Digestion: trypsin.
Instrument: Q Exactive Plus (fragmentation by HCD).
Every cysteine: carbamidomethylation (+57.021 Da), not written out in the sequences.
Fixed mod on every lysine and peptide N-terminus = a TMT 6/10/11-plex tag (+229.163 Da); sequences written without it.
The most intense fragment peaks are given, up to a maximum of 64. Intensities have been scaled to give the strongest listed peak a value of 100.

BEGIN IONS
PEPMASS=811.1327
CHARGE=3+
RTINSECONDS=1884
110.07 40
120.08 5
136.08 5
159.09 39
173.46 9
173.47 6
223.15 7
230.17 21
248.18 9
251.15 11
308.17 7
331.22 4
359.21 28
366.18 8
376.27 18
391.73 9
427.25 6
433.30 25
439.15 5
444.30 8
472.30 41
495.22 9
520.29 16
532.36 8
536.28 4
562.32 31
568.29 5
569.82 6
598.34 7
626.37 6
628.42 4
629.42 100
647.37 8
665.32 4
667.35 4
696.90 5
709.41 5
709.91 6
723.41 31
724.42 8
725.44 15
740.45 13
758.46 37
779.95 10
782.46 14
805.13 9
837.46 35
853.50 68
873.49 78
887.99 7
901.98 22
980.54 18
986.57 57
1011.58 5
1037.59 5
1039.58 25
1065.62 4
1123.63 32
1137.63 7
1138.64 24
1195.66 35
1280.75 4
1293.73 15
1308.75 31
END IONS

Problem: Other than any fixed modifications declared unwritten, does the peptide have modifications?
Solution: Negative.

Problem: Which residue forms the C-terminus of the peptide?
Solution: K (lysine).

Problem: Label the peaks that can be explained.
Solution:
376.27: y(1)
433.30: y(2)
532.36: y(3)
629.42: y(4)
758.46: y(5)
873.49: y(6)
986.57: y(7)
1123.63: y(8)
562.32: y(8)^2
1293.73: y(10)
647.37: y(10)^2
696.90: y(11)^2
980.54: y(17)^2
359.21: b(1)
472.30: b(2)
626.37: b(4)
725.44: b(5)
782.46: b(6)
853.50: b(7)
1039.58: b(8)
1138.64: b(9)
1195.66: b(10)
1308.75: b(11)
723.41: b(12)^2
779.95: b(13)^2
837.46: b(14)^2
901.98: b(15)^2
740.45: y(5)-H2O
331.22: a(1)
444.30: a(2)
1011.58: a(8)
1280.75: a(11)
805.13: precursor-H2O^3
223.15: int IH-CO
251.15: int IH
308.17: int GIH
366.18: int HLD
495.22: int HLDE
568.29: int PGVGAW
110.07: imm(H)
159.09: imm(W)
230.17: tag ion

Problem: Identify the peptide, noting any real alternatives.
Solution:
1. EIPGVGAWVGIHLDEPVGK	90%

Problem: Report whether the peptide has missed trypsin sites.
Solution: Zero.

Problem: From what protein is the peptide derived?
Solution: CAP-Gly domain-containing protein (CTHT_0008380, G0S014, Chaetomium thermophilum), residues 177 to 195.